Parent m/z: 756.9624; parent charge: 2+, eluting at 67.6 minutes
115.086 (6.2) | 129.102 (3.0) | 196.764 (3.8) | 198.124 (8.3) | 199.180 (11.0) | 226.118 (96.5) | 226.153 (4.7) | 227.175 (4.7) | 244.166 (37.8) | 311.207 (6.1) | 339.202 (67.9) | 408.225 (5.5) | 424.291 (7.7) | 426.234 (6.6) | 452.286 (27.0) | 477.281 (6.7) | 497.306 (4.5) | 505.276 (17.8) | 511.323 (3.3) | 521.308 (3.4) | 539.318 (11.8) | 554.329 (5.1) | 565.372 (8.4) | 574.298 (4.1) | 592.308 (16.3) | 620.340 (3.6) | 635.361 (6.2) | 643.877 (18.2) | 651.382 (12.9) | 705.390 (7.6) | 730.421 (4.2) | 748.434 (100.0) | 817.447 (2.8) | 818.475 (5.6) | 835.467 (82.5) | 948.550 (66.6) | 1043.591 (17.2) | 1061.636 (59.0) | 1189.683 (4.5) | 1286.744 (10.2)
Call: LLPQIISPPGPGVPK, very strong
Modified residues: none
Elemental formula: C72H121N17O18
Calculated monoisotopic mass: 1511.9076 Da
Protein match: SGNH hydrolase-type esterase domain-containing protein (SMACR_08835, A0A8S8ZB01)
Protein positions: 103-117
Observed mass: 1511.910 Da
Order not shown by the fragments: P11-V13, P14-K15
Matched peaks:
* 244.166 = y2+ +PK
* 497.306 = y5+ +PGV
* 554.329 = y6+ +G
* 651.382 = y7+ +P
* 748.434 = y8+ +P
* 835.467 = y9+ +S
* 948.550 = y10+ +I
* 1061.636 = y11+ +I
* 1189.683 = y12+ +Q
* 1286.744 = y13+ +P
* 643.877 = y13++
* 227.175 = b2+ +LL
* 452.286 = b4+ +PQ
* 565.372 = b5+ +I
* 129.102 = y1-H2O+
* 226.153 = y2-H2O+
* 635.361 = y13-NH3++
* 199.180 = a2+
* 424.291 = a4+
* 198.124 = internal PQ-CO
* 226.118 = internal PQ
* 339.202 = internal LPQ
* 408.225 = internal PGPGV
* 505.276 = internal PPGPGV
* 539.318 = internal PQIIS

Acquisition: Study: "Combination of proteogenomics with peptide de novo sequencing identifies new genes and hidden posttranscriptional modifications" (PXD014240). Organism: Sordaria macrospora. Recorded for this sample: strain: R19027 (wild type); genotype: wild type; genome: PRJNA391581; material: mycelium; time: 7 days; medium: BMM liquid medium; method: trypsin digestion, pH 8. The peptides come from proteins digested with trypsin.